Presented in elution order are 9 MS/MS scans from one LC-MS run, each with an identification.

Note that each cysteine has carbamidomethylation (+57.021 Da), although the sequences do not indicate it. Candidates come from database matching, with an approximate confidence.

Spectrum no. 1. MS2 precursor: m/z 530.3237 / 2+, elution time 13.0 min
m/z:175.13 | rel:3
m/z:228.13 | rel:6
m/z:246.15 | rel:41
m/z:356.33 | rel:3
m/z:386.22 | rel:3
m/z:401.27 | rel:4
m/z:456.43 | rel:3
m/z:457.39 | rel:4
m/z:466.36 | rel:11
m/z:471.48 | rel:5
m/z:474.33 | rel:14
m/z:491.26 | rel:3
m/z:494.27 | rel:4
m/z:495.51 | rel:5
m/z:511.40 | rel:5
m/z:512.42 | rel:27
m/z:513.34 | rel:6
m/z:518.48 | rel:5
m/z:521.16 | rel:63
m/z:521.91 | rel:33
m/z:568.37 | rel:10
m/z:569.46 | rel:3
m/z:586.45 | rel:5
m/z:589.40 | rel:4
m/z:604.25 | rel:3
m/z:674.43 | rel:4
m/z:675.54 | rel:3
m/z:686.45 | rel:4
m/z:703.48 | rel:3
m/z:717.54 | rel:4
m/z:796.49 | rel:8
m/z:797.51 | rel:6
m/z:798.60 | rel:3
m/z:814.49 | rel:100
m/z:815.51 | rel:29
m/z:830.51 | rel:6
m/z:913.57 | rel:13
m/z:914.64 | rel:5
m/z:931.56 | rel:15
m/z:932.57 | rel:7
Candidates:
* KTLKDIDVK	very strong, 99%
Modifications: none
Formula: C47H86N12O15
Precursor mass error: -0.7 ppm
Species: Bacillus subtilis
Measured neutral mass: 1058.633 Da
Marked peaks:
m/z:175.13 | rel:3 | annotation:?
m/z:228.13 | rel:6 | annotation:y2-18
m/z:246.15 | rel:41 | annotation:y2
m/z:356.33 | rel:3 | annotation:?
m/z:386.22 | rel:3 | annotation:?
m/z:401.27 | rel:4 | annotation:?
m/z:456.43 | rel:3 | annotation:?
m/z:457.39 | rel:4 | annotation:?
m/z:466.36 | rel:11 | annotation:y8(2+)
m/z:471.48 | rel:5 | annotation:b4
m/z:474.33 | rel:14 | annotation:y4
m/z:491.26 | rel:3 | annotation:?
m/z:494.27 | rel:4 | annotation:?
m/z:495.51 | rel:5 | annotation:?
m/z:511.40 | rel:5 | annotation:?
m/z:512.42 | rel:27 | annotation:?
m/z:513.34 | rel:6 | annotation:?
m/z:518.48 | rel:5 | annotation:?
m/z:521.16 | rel:63 | annotation:prec-18(2+)
m/z:521.91 | rel:33 | annotation:?
m/z:568.37 | rel:10 | annotation:b5-18
m/z:569.46 | rel:3 | annotation:?
m/z:586.45 | rel:5 | annotation:b5
m/z:589.40 | rel:4 | annotation:y5
m/z:604.25 | rel:3 | annotation:?
m/z:674.43 | rel:4 | annotation:?
m/z:675.54 | rel:3 | annotation:?
m/z:686.45 | rel:4 | annotation:?
m/z:703.48 | rel:3 | annotation:?
m/z:717.54 | rel:4 | annotation:y6
m/z:796.49 | rel:8 | annotation:b7-18
m/z:797.51 | rel:6 | annotation:?
m/z:798.60 | rel:3 | annotation:?
m/z:814.49 | rel:100 | annotation:b7
m/z:815.51 | rel:29 | annotation:b7 M+1
m/z:830.51 | rel:6 | annotation:y7
m/z:913.57 | rel:13 | annotation:b8
m/z:914.64 | rel:5 | annotation:?
m/z:931.56 | rel:15 | annotation:y8
m/z:932.57 | rel:7 | annotation:y8 M+1

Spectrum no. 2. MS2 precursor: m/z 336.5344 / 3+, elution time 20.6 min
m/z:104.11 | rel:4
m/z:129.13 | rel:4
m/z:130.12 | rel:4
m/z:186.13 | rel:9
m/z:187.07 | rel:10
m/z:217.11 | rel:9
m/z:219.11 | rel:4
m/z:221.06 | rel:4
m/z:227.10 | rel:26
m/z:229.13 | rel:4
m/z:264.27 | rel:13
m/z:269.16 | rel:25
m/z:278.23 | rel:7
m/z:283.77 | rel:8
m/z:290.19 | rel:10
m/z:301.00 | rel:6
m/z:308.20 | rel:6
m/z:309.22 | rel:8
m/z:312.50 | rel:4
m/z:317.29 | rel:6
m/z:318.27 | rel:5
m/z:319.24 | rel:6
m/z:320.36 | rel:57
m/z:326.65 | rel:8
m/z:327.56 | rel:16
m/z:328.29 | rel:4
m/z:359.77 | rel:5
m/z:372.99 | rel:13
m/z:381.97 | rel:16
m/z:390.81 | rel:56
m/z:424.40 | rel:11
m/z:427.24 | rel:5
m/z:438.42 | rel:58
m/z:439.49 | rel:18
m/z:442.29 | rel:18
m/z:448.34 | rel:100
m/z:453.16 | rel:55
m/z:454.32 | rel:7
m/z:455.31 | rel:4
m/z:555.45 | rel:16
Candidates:
* KLVTLYDR	strong, 90%
Modifications: none
Formula: C46H78N12O13
Precursor mass error: +0.2 ppm
Species: Bacillus subtilis
Measured neutral mass: 1006.581 Da
Marked peaks:
m/z:104.11 | rel:4 | annotation:?
m/z:129.13 | rel:4 | annotation:?
m/z:130.12 | rel:4 | annotation:?
m/z:186.13 | rel:9 | annotation:?
m/z:187.07 | rel:10 | annotation:?
m/z:217.11 | rel:9 | annotation:?
m/z:219.11 | rel:4 | annotation:?
m/z:221.06 | rel:4 | annotation:?
m/z:227.10 | rel:26 | annotation:y3(2+)
m/z:229.13 | rel:4 | annotation:?
m/z:264.27 | rel:13 | annotation:?
m/z:269.16 | rel:25 | annotation:b5-18(2+)
m/z:278.23 | rel:7 | annotation:b5(2+)
m/z:283.77 | rel:8 | annotation:y4(2+)
m/z:290.19 | rel:10 | annotation:y2
m/z:301.00 | rel:6 | annotation:?
m/z:308.20 | rel:6 | annotation:?
m/z:309.22 | rel:8 | annotation:?
m/z:312.50 | rel:4 | annotation:?
m/z:317.29 | rel:6 | annotation:?
m/z:318.27 | rel:5 | annotation:?
m/z:319.24 | rel:6 | annotation:?
m/z:320.36 | rel:57 | annotation:?
m/z:326.65 | rel:8 | annotation:?
m/z:327.56 | rel:16 | annotation:?
m/z:328.29 | rel:4 | annotation:?
m/z:359.77 | rel:5 | annotation:b6(2+)
m/z:372.99 | rel:13 | annotation:?
m/z:381.97 | rel:16 | annotation:?
m/z:390.81 | rel:56 | annotation:?
m/z:424.40 | rel:11 | annotation:?
m/z:427.24 | rel:5 | annotation:?
m/z:438.42 | rel:58 | annotation:?
m/z:439.49 | rel:18 | annotation:?
m/z:442.29 | rel:18 | annotation:b4
m/z:448.34 | rel:100 | annotation:?
m/z:453.16 | rel:55 | annotation:y3
m/z:454.32 | rel:7 | annotation:y3 M+1
m/z:455.31 | rel:4 | annotation:?
m/z:555.45 | rel:16 | annotation:b5

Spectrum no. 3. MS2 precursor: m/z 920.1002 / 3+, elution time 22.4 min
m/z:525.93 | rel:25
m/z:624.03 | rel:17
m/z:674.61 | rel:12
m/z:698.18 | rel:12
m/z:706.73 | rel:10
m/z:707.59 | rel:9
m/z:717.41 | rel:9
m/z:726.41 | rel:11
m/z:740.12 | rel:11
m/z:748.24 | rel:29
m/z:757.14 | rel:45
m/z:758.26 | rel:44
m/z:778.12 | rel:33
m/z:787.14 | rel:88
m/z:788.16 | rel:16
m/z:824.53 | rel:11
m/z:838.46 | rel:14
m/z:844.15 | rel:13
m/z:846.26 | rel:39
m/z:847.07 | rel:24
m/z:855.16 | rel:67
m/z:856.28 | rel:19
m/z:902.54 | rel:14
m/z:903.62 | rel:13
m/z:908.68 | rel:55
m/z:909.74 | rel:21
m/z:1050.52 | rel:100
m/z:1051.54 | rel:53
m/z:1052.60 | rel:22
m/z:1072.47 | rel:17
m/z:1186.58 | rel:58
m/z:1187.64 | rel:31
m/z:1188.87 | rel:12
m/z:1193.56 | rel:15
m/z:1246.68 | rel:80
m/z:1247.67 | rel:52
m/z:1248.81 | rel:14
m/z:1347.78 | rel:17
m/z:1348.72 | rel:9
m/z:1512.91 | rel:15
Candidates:
* MNQQNQKISNPQTPVPTTSEMNDR	strong, 90%
Modifications: none
Formula: C111H184N36O42S2
Precursor mass error: -0.8 ppm
Species: Bacillus subtilis
Measured neutral mass: 2757.279 Da
Marked peaks:
m/z:525.93 | rel:25 | annotation:y9(2+)
m/z:624.03 | rel:17 | annotation:y11(2+)
m/z:674.61 | rel:12 | annotation:y12(2+)
m/z:698.18 | rel:12 | annotation:?
m/z:706.73 | rel:10 | annotation:b12(2+)
m/z:707.59 | rel:9 | annotation:?
m/z:717.41 | rel:9 | annotation:?
m/z:726.41 | rel:11 | annotation:b6-18
m/z:740.12 | rel:11 | annotation:?
m/z:748.24 | rel:29 | annotation:?
m/z:757.14 | rel:45 | annotation:b13(2+)
m/z:758.26 | rel:44 | annotation:?
m/z:778.12 | rel:33 | annotation:y14-18(2+)
m/z:787.14 | rel:88 | annotation:y14(2+)
m/z:788.16 | rel:16 | annotation:?
m/z:824.53 | rel:11 | annotation:?
m/z:838.46 | rel:14 | annotation:?
m/z:844.15 | rel:13 | annotation:y15(2+)
m/z:846.26 | rel:39 | annotation:b15-18(2+)
m/z:847.07 | rel:24 | annotation:?
m/z:855.16 | rel:67 | annotation:b15(2+)
m/z:856.28 | rel:19 | annotation:?
m/z:902.54 | rel:14 | annotation:?
m/z:903.62 | rel:13 | annotation:?
m/z:908.68 | rel:55 | annotation:?
m/z:909.74 | rel:21 | annotation:?
m/z:1050.52 | rel:100 | annotation:y9
m/z:1051.54 | rel:53 | annotation:y9 M+1
m/z:1052.60 | rel:22 | annotation:?
m/z:1072.47 | rel:17 | annotation:b9 or y19(2+)
m/z:1186.58 | rel:58 | annotation:b10
m/z:1187.64 | rel:31 | annotation:b10 M+1
m/z:1188.87 | rel:12 | annotation:?
m/z:1193.56 | rel:15 | annotation:y21(2+)
m/z:1246.68 | rel:80 | annotation:y11
m/z:1247.67 | rel:52 | annotation:y11 M+1
m/z:1248.81 | rel:14 | annotation:?
m/z:1347.78 | rel:17 | annotation:y12
m/z:1348.72 | rel:9 | annotation:y12 M+1
m/z:1512.91 | rel:15 | annotation:b13

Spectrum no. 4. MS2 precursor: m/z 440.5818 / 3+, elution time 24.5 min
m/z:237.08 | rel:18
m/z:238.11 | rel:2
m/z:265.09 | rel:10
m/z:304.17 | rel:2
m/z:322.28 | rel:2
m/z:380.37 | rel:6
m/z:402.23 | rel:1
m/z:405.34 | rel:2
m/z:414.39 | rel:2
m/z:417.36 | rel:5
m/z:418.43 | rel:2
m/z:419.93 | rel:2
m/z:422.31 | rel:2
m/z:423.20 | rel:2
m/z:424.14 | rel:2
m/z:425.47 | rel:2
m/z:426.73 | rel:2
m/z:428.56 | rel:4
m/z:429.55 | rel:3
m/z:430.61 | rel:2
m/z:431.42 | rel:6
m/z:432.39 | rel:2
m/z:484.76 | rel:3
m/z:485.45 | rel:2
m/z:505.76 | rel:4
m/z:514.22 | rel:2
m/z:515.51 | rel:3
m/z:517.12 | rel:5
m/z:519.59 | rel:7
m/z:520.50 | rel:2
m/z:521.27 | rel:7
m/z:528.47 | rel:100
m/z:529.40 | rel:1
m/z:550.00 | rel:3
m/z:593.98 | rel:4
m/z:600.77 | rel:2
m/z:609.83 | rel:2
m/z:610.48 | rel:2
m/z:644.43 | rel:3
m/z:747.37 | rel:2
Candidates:
* TYSVPKNIIER	very strong, 99%
Modifications: none
Formula: C59H98N16O18
Precursor mass error: -0.7 ppm
Species: Bacillus subtilis
Measured neutral mass: 1318.724 Da
Marked peaks:
m/z:237.08 | rel:18 | annotation:a2
m/z:238.11 | rel:2 | annotation:?
m/z:265.09 | rel:10 | annotation:b2
m/z:304.17 | rel:2 | annotation:?
m/z:322.28 | rel:2 | annotation:?
m/z:380.37 | rel:6 | annotation:?
m/z:402.23 | rel:1 | annotation:?
m/z:405.34 | rel:2 | annotation:?
m/z:414.39 | rel:2 | annotation:?
m/z:417.36 | rel:5 | annotation:y3
m/z:418.43 | rel:2 | annotation:y3 M+1
m/z:419.93 | rel:2 | annotation:?
m/z:422.31 | rel:2 | annotation:?
m/z:423.20 | rel:2 | annotation:?
m/z:424.14 | rel:2 | annotation:?
m/z:425.47 | rel:2 | annotation:?
m/z:426.73 | rel:2 | annotation:?
m/z:428.56 | rel:4 | annotation:?
m/z:429.55 | rel:3 | annotation:?
m/z:430.61 | rel:2 | annotation:?
m/z:431.42 | rel:6 | annotation:?
m/z:432.39 | rel:2 | annotation:?
m/z:484.76 | rel:3 | annotation:y8(2+)
m/z:485.45 | rel:2 | annotation:?
m/z:505.76 | rel:4 | annotation:?
m/z:514.22 | rel:2 | annotation:?
m/z:515.51 | rel:3 | annotation:?
m/z:517.12 | rel:5 | annotation:?
m/z:519.59 | rel:7 | annotation:?
m/z:520.50 | rel:2 | annotation:?
m/z:521.27 | rel:7 | annotation:?
m/z:528.47 | rel:100 | annotation:y9(2+)
m/z:529.40 | rel:1 | annotation:?
m/z:550.00 | rel:3 | annotation:?
m/z:593.98 | rel:4 | annotation:?
m/z:600.77 | rel:2 | annotation:?
m/z:609.83 | rel:2 | annotation:y10(2+)
m/z:610.48 | rel:2 | annotation:?
m/z:644.43 | rel:3 | annotation:y5
m/z:747.37 | rel:2 | annotation:?

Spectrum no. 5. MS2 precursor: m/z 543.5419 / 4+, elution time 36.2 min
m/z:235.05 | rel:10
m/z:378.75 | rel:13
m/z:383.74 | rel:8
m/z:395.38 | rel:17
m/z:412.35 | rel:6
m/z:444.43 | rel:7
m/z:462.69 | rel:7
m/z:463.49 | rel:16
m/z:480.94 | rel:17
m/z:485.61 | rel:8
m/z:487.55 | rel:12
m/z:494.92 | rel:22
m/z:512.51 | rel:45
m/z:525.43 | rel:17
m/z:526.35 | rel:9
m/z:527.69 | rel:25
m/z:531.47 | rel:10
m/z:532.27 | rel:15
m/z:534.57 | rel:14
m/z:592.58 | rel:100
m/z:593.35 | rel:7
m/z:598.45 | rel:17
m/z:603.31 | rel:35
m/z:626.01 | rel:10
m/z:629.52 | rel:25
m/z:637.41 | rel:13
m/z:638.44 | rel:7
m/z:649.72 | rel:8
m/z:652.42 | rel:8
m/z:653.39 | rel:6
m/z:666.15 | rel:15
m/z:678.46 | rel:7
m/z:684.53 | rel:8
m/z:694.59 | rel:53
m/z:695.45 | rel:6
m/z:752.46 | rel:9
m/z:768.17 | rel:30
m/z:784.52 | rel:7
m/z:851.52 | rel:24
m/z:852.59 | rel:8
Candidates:
* SEHGLLFGM(ox)PIGVKDNIVTK	strong, 90%
Modifications: oxidation on M9
Formula: C97H159N25O29S
Precursor mass error: -3.3 ppm
Species: Bacillus subtilis
Measured neutral mass: 2170.138 Da
Marked peaks:
m/z:235.05 | rel:10 | annotation:?
m/z:378.75 | rel:13 | annotation:?
m/z:383.74 | rel:8 | annotation:?
m/z:395.38 | rel:17 | annotation:y11(3+)
m/z:412.35 | rel:6 | annotation:?
m/z:444.43 | rel:7 | annotation:y12(3+)
m/z:462.69 | rel:7 | annotation:?
m/z:463.49 | rel:16 | annotation:y13(3+)
m/z:480.94 | rel:17 | annotation:?
m/z:485.61 | rel:8 | annotation:?
m/z:487.55 | rel:12 | annotation:y9(2+)
m/z:494.92 | rel:22 | annotation:?
m/z:512.51 | rel:45 | annotation:y14(3+)
m/z:525.43 | rel:17 | annotation:?
m/z:526.35 | rel:9 | annotation:?
m/z:527.69 | rel:25 | annotation:?
m/z:531.47 | rel:10 | annotation:?
m/z:532.27 | rel:15 | annotation:?
m/z:534.57 | rel:14 | annotation:?
m/z:592.58 | rel:100 | annotation:y11(2+)
m/z:593.35 | rel:7 | annotation:?
m/z:598.45 | rel:17 | annotation:?
m/z:603.31 | rel:35 | annotation:?
m/z:626.01 | rel:10 | annotation:?
m/z:629.52 | rel:25 | annotation:?
m/z:637.41 | rel:13 | annotation:b6
m/z:638.44 | rel:7 | annotation:b6 M+1
m/z:649.72 | rel:8 | annotation:?
m/z:652.42 | rel:8 | annotation:?
m/z:653.39 | rel:6 | annotation:?
m/z:666.15 | rel:15 | annotation:y12(2+)
m/z:678.46 | rel:7 | annotation:?
m/z:684.53 | rel:8 | annotation:?
m/z:694.59 | rel:53 | annotation:y13(2+)
m/z:695.45 | rel:6 | annotation:?
m/z:752.46 | rel:9 | annotation:?
m/z:768.17 | rel:30 | annotation:y14(2+)
m/z:784.52 | rel:7 | annotation:b7
m/z:851.52 | rel:24 | annotation:?
m/z:852.59 | rel:8 | annotation:?

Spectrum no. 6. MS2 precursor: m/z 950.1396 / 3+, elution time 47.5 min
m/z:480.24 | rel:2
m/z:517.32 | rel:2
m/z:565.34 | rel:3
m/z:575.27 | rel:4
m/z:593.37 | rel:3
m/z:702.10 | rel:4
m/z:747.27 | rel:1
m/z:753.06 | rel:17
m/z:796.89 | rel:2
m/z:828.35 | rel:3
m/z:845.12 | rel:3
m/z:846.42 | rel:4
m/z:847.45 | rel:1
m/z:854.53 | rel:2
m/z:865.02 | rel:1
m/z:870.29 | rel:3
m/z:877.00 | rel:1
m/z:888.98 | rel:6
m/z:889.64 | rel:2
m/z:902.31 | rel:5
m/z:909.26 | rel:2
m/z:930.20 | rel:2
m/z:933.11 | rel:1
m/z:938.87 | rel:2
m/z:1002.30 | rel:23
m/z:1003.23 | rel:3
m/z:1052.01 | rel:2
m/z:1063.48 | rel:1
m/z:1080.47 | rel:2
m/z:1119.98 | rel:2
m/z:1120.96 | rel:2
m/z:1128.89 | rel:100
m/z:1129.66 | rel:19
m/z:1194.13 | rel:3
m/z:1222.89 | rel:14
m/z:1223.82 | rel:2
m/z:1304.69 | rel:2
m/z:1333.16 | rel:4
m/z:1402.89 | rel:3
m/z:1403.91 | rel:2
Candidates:
* AIGYGMPGVTVNGNDPLEVYQAVKEAR	strong, 90%
Modifications: none
Formula: C125H198N34O40S
Precursor mass error: -9.0 ppm
Species: Bacillus subtilis
Measured neutral mass: 2847.397 Da
Marked peaks:
m/z:480.24 | rel:2 | annotation:?
m/z:517.32 | rel:2 | annotation:?
m/z:565.34 | rel:3 | annotation:a6
m/z:575.27 | rel:4 | annotation:b6-18
m/z:593.37 | rel:3 | annotation:b6
m/z:702.10 | rel:4 | annotation:y12(2+)
m/z:747.27 | rel:1 | annotation:?
m/z:753.06 | rel:17 | annotation:y21(3+)
m/z:796.89 | rel:2 | annotation:?
m/z:828.35 | rel:3 | annotation:?
m/z:845.12 | rel:3 | annotation:y15(2+)
m/z:846.42 | rel:4 | annotation:b9
m/z:847.45 | rel:1 | annotation:b9 M+1
m/z:854.53 | rel:2 | annotation:?
m/z:865.02 | rel:1 | annotation:?
m/z:870.29 | rel:3 | annotation:?
m/z:877.00 | rel:1 | annotation:?
m/z:888.98 | rel:6 | annotation:y25(3+)
m/z:889.64 | rel:2 | annotation:?
m/z:902.31 | rel:5 | annotation:y16(2+)
m/z:909.26 | rel:2 | annotation:?
m/z:930.20 | rel:2 | annotation:?
m/z:933.11 | rel:1 | annotation:?
m/z:938.87 | rel:2 | annotation:?
m/z:1002.30 | rel:23 | annotation:y18(2+)
m/z:1003.23 | rel:3 | annotation:?
m/z:1052.01 | rel:2 | annotation:y19(2+)
m/z:1063.48 | rel:1 | annotation:?
m/z:1080.47 | rel:2 | annotation:?
m/z:1119.98 | rel:2 | annotation:?
m/z:1120.96 | rel:2 | annotation:?
m/z:1128.89 | rel:100 | annotation:y21(2+)
m/z:1129.66 | rel:19 | annotation:?
m/z:1194.13 | rel:3 | annotation:y22(2+)
m/z:1222.89 | rel:14 | annotation:y23(2+)
m/z:1223.82 | rel:2 | annotation:?
m/z:1304.69 | rel:2 | annotation:?
m/z:1333.16 | rel:4 | annotation:?
m/z:1402.89 | rel:3 | annotation:y12
m/z:1403.91 | rel:2 | annotation:y12 M+1

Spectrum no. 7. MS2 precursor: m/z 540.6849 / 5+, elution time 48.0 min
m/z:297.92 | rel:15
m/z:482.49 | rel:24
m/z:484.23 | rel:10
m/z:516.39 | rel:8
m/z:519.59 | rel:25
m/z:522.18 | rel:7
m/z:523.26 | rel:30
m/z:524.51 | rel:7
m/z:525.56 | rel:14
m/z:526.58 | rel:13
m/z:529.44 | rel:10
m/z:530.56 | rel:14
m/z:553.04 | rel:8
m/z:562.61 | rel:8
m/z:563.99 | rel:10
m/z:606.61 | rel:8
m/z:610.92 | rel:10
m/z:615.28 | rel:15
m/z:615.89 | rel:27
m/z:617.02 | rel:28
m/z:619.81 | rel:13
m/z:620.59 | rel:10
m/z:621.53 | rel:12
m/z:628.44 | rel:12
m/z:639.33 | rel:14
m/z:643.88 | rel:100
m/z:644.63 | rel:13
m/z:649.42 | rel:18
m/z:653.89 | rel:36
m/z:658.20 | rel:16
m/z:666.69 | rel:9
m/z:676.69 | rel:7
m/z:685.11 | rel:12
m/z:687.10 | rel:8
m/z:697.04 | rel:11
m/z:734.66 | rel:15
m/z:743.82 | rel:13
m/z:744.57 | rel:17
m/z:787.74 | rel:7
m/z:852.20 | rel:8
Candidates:
* EIFYTLTDSGRKLAALHEQLHEK	strong, 90%
Modifications: none
Formula: C121H191N33O37
Precursor mass error: -7.3 ppm
Species: Bacillus subtilis
Measured neutral mass: 2698.388 Da
Marked peaks:
m/z:297.92 | rel:15 | annotation:?
m/z:482.49 | rel:24 | annotation:?
m/z:484.23 | rel:10 | annotation:?
m/z:516.39 | rel:8 | annotation:?
m/z:519.59 | rel:25 | annotation:?
m/z:522.18 | rel:7 | annotation:?
m/z:523.26 | rel:30 | annotation:?
m/z:524.51 | rel:7 | annotation:?
m/z:525.56 | rel:14 | annotation:?
m/z:526.58 | rel:13 | annotation:?
m/z:529.44 | rel:10 | annotation:?
m/z:530.56 | rel:14 | annotation:?
m/z:553.04 | rel:8 | annotation:b4
m/z:562.61 | rel:8 | annotation:?
m/z:563.99 | rel:10 | annotation:?
m/z:606.61 | rel:8 | annotation:?
m/z:610.92 | rel:10 | annotation:?
m/z:615.28 | rel:15 | annotation:?
m/z:615.89 | rel:27 | annotation:?
m/z:617.02 | rel:28 | annotation:?
m/z:619.81 | rel:13 | annotation:?
m/z:620.59 | rel:10 | annotation:?
m/z:621.53 | rel:12 | annotation:?
m/z:628.44 | rel:12 | annotation:?
m/z:639.33 | rel:14 | annotation:?
m/z:643.88 | rel:100 | annotation:?
m/z:644.63 | rel:13 | annotation:?
m/z:649.42 | rel:18 | annotation:?
m/z:653.89 | rel:36 | annotation:y5 or b5
m/z:658.20 | rel:16 | annotation:?
m/z:666.69 | rel:9 | annotation:?
m/z:676.69 | rel:7 | annotation:?
m/z:685.11 | rel:12 | annotation:?
m/z:687.10 | rel:8 | annotation:?
m/z:697.04 | rel:11 | annotation:b12-18(2+)
m/z:734.66 | rel:15 | annotation:?
m/z:743.82 | rel:13 | annotation:?
m/z:744.57 | rel:17 | annotation:?
m/z:787.74 | rel:7 | annotation:?
m/z:852.20 | rel:8 | annotation:?

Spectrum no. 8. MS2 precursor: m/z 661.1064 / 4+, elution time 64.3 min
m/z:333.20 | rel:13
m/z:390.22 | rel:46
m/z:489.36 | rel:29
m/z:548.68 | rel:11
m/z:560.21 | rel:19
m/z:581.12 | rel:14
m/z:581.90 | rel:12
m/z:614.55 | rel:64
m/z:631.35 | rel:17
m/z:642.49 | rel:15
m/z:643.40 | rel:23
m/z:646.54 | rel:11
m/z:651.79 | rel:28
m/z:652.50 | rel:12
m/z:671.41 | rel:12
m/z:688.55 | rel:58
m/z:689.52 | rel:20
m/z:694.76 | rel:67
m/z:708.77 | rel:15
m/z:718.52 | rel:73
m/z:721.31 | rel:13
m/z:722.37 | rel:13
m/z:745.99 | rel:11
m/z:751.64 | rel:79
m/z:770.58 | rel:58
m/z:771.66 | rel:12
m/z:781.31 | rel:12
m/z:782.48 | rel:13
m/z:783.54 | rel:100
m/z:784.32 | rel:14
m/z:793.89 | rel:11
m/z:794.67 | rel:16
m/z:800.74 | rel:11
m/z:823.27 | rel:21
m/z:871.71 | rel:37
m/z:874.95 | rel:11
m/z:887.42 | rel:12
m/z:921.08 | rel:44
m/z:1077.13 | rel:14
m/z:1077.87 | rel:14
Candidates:
* GVKSKEGFQPLQELAEVLGAAVGASR	strong, 90%
Modifications: none
Formula: C116H193N33O37
Precursor mass error: -10.2 ppm
Species: Bacillus subtilis
Measured neutral mass: 2640.396 Da
Marked peaks:
m/z:333.20 | rel:13 | annotation:y3
m/z:390.22 | rel:46 | annotation:y4
m/z:489.36 | rel:29 | annotation:y5
m/z:548.68 | rel:11 | annotation:?
m/z:560.21 | rel:19 | annotation:y6
m/z:581.12 | rel:14 | annotation:?
m/z:581.90 | rel:12 | annotation:?
m/z:614.55 | rel:64 | annotation:b17(3+)
m/z:631.35 | rel:17 | annotation:y7
m/z:642.49 | rel:15 | annotation:?
m/z:643.40 | rel:23 | annotation:?
m/z:646.54 | rel:11 | annotation:?
m/z:651.79 | rel:28 | annotation:?
m/z:652.50 | rel:12 | annotation:?
m/z:671.41 | rel:12 | annotation:y8-17 or b19(3+)
m/z:688.55 | rel:58 | annotation:y8
m/z:689.52 | rel:20 | annotation:y8 M+1
m/z:694.76 | rel:67 | annotation:b20(3+)
m/z:708.77 | rel:15 | annotation:?
m/z:718.52 | rel:73 | annotation:b21(3+)
m/z:721.31 | rel:13 | annotation:?
m/z:722.37 | rel:13 | annotation:?
m/z:745.99 | rel:11 | annotation:?
m/z:751.64 | rel:79 | annotation:b22(3+)
m/z:770.58 | rel:58 | annotation:b23(3+)
m/z:771.66 | rel:12 | annotation:?
m/z:781.31 | rel:12 | annotation:?
m/z:782.48 | rel:13 | annotation:?
m/z:783.54 | rel:100 | annotation:y16-18(2+) or y9-18
m/z:784.32 | rel:14 | annotation:?
m/z:793.89 | rel:11 | annotation:?
m/z:794.67 | rel:16 | annotation:?
m/z:800.74 | rel:11 | annotation:?
m/z:823.27 | rel:21 | annotation:b25(3+) or y24-18(3+)
m/z:871.71 | rel:37 | annotation:b16(2+)
m/z:874.95 | rel:11 | annotation:?
m/z:887.42 | rel:12 | annotation:?
m/z:921.08 | rel:44 | annotation:b17(2+)
m/z:1077.13 | rel:14 | annotation:b21(2+)
m/z:1077.87 | rel:14 | annotation:?

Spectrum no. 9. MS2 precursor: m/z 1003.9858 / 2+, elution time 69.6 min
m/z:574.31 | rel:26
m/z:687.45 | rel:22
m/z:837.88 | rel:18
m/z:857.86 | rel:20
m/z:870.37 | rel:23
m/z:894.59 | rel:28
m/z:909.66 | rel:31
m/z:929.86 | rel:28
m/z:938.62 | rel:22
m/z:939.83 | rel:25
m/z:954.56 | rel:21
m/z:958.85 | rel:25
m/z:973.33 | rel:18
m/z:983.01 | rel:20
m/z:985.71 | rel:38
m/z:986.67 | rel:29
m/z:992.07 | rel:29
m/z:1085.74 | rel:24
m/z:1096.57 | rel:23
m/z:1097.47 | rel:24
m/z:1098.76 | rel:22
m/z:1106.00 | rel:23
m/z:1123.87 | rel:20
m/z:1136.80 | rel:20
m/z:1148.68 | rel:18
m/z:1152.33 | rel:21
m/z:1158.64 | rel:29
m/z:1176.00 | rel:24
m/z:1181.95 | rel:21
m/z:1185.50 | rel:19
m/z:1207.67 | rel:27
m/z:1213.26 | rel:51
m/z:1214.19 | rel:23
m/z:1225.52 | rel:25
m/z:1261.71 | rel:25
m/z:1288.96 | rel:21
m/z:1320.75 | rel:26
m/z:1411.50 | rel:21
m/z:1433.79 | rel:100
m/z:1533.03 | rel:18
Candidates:
* GCNAEDVYNLALITAAQAL	strong, 90%
Modifications: only the fixed ones
Formula: C86H139N23O30S
Precursor mass error: -10.4 ppm
Species: Bacillus subtilis
Measured neutral mass: 2005.957 Da
Marked peaks:
m/z:574.31 | rel:26 | annotation:y6
m/z:687.45 | rel:22 | annotation:y7
m/z:837.88 | rel:18 | annotation:?
m/z:857.86 | rel:20 | annotation:?
m/z:870.37 | rel:23 | annotation:?
m/z:894.59 | rel:28 | annotation:?
m/z:909.66 | rel:31 | annotation:b8
m/z:929.86 | rel:28 | annotation:?
m/z:938.62 | rel:22 | annotation:?
m/z:939.83 | rel:25 | annotation:?
m/z:954.56 | rel:21 | annotation:?
m/z:958.85 | rel:25 | annotation:?
m/z:973.33 | rel:18 | annotation:?
m/z:983.01 | rel:20 | annotation:?
m/z:985.71 | rel:38 | annotation:?
m/z:986.67 | rel:29 | annotation:?
m/z:992.07 | rel:29 | annotation:?
m/z:1085.74 | rel:24 | annotation:?
m/z:1096.57 | rel:23 | annotation:?
m/z:1097.47 | rel:24 | annotation:?
m/z:1098.76 | rel:22 | annotation:y11
m/z:1106.00 | rel:23 | annotation:?
m/z:1123.87 | rel:20 | annotation:?
m/z:1136.80 | rel:20 | annotation:?
m/z:1148.68 | rel:18 | annotation:?
m/z:1152.33 | rel:21 | annotation:?
m/z:1158.64 | rel:29 | annotation:?
m/z:1176.00 | rel:24 | annotation:?
m/z:1181.95 | rel:21 | annotation:?
m/z:1185.50 | rel:19 | annotation:?
m/z:1207.67 | rel:27 | annotation:b11
m/z:1213.26 | rel:51 | annotation:?
m/z:1214.19 | rel:23 | annotation:?
m/z:1225.52 | rel:25 | annotation:?
m/z:1261.71 | rel:25 | annotation:y12
m/z:1288.96 | rel:21 | annotation:?
m/z:1320.75 | rel:26 | annotation:b12
m/z:1411.50 | rel:21 | annotation:?
m/z:1433.79 | rel:100 | annotation:b13
m/z:1533.03 | rel:18 | annotation:?

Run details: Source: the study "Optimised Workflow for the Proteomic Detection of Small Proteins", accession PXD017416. Species: Bacillus subtilis subsp. subtilis str. 168. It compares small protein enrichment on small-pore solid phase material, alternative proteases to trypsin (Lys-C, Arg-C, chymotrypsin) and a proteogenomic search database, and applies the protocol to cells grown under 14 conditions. Sample conditions: strain: 168 trp+; material: cells (intracellular proteins); extract: Arg-C digest; method: LTQ Orbitrap Elite, CID. Digestion was done with trypsin. Spectra were acquired by CID fragmentation. Low-resolution MS/MS; allow 0.5 m/z on fragment masses.